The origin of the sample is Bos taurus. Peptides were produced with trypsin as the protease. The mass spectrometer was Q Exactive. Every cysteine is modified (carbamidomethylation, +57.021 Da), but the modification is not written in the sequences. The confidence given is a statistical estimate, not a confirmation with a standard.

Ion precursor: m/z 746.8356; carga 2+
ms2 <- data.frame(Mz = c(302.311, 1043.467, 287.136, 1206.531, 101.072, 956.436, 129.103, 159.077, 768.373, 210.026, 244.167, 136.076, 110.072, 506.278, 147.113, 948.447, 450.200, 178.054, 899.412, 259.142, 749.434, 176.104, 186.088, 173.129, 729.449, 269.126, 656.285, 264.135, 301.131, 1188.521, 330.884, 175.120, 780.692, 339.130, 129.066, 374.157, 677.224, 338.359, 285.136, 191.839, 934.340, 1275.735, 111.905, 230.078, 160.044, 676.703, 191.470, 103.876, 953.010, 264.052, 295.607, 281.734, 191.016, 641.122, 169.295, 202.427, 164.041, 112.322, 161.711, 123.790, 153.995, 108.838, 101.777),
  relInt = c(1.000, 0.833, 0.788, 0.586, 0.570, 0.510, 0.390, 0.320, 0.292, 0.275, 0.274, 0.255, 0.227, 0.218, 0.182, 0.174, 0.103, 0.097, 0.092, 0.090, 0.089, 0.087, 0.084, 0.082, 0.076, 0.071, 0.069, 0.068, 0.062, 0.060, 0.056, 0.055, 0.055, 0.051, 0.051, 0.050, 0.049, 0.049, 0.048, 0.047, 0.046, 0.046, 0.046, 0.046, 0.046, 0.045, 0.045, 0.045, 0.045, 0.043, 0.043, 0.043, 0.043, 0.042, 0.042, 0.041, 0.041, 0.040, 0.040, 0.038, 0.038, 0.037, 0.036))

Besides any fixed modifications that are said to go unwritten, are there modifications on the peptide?
The answer is no.

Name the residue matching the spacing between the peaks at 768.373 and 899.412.
A gap of 131.039 fits methionine (M), residue mass 131.040.

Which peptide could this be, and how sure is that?
TGQYSGMFDCAKK (near certain)

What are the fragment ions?
- immonium Q, 101.072
- y1-H2O, 129.103
- immonium Y, 136.076
- y1, 147.113
- b2, 159.077
- int GQ, 186.088
- a3, 259.142
- b3-H2O, 269.126
- b3, 287.136
- b4, 450.200
- y4, 506.278
- y6, 768.373
- y7, 899.412
- y8, 956.436
- y9, 1043.467
- y10-H2O, 1188.521
- y10, 1206.531